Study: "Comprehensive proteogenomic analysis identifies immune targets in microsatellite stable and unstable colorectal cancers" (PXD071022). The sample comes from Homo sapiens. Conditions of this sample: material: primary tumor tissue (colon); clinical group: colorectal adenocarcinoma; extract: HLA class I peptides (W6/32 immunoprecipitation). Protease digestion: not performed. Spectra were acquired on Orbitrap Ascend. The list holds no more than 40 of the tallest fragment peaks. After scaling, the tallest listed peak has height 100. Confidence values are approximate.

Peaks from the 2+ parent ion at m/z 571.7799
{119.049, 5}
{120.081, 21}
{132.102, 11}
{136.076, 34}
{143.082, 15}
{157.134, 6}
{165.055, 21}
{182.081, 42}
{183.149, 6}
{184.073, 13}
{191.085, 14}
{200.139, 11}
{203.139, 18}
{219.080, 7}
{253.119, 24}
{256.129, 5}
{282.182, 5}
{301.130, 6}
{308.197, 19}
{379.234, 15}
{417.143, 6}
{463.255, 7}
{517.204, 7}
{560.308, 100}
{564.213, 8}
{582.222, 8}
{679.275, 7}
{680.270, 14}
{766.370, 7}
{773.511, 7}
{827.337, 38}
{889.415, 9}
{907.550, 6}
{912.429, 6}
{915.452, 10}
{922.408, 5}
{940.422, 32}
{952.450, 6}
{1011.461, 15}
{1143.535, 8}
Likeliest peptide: YHSEYFLAL (prob. 99%)
Elemental formula: C56H75N11O15; Theoretical neutral mass: 1141.5444 Da; Share of listed intensity explained: 34%; Cleavages seen: 6 of 8; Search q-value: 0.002; Species: Homo sapiens; Neutral mass: 1141.545 Da; Order taken from the database: Y1-H2, S3-E4
Fragment annotation: 827.337 = b6 | 136.076 = immonium Y | 940.422 = b7 | 120.081 = immonium F | 203.139 = y2 | 1011.461 = b8 | 680.270 = b5 | 132.102 = y1 | 517.204 = b4 | 912.429 = a7 | 301.130 = b2 | 922.408 = b7-H2O
Likely also present: SMESFPPLAY/2 at m/z 571.27, with 182.081 = y1 | 219.080 = b2 | 253.119 = y2 | 463.255 = y4 | 560.308 = y5 | 582.222 = b5 | 679.275 = b6 | 889.415 = b8